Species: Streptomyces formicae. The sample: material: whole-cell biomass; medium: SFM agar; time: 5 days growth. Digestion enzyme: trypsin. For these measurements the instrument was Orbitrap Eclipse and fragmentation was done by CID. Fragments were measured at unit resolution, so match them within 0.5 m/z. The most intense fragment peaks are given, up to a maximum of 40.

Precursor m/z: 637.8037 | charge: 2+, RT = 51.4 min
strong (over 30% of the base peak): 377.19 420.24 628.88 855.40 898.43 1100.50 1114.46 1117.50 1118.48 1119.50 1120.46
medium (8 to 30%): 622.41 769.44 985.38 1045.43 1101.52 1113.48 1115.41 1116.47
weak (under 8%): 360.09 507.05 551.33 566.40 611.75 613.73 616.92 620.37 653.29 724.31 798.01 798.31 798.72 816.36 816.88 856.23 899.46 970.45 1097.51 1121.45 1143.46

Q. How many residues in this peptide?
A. Residues: 8.

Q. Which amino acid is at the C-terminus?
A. R, that is, arginine.

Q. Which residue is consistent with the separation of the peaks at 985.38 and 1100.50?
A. Peak-to-peak difference 115.12; matches aspartate (D), residue mass 115.03.

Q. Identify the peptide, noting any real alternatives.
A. (+304.21)-DMAFESDR - 99%

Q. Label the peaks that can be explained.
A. 1100.50 -> b7, 855.40 -> y7, 898.43 -> b5, 420.24 -> b1, 628.88 -> parent-H2O++, 377.19 -> y3, 769.44 -> b4, 622.41 -> b3, 1101.52 -> b7 isotope, 985.38 -> b6, 899.46 -> b5 isotope, 724.31 -> y6, 856.23 -> y7 isotope, 360.09 -> y3-NH3, 551.33 -> b2, 653.29 -> y5

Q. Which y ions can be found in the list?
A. y3, y5, y6 and y7.